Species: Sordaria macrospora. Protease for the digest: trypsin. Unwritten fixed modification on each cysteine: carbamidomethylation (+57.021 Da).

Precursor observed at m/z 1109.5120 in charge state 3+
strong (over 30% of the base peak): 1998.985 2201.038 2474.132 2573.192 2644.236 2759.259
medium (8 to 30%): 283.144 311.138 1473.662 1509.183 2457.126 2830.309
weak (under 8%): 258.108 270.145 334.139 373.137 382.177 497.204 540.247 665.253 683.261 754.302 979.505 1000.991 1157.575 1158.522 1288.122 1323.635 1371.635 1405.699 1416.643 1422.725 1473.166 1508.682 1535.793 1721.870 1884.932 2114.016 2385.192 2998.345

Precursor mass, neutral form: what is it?
Result 3325.514 Da; calc: (m/z − 1.00728) × 3.

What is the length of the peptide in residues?
28 residues long.

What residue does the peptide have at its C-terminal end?
Arginine [R].

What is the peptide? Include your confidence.
YFADADAVCISDNYWLGTERPCLTYGLR
Probability correct: 99%

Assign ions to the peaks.
2474.132 -> y20+; 2201.038 -> y18+; 2573.192 -> y21+; 2644.236 -> y22+; 2759.259 -> y23+; 1998.985 -> y16+; 283.144 -> a2+; 2830.309 -> y24+; 2457.126 -> y20-NH3+; 311.138 -> b2+; 1473.662 -> y25++ isotope; 1157.575 -> y19++; 2114.016 -> y17+; 497.204 -> b4+; 1422.725 -> y12+; 1721.870 -> y14+; 754.302 -> b7+; 1884.932 -> y15+; 373.137 -> int. ADAD; 1473.166 -> y25++; 334.139 -> int. FAD; 1508.682 -> y26++; 382.177 -> b3+; 979.505 -> y8+; 1405.699 -> y12-NH3+; 1371.635 -> y23-NH3++; 258.108 -> int. ADA; 2998.345 -> y26-H2O+; 683.261 -> b6+; 665.253 -> b6-H2O+; 1535.793 -> y13+

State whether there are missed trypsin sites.
No.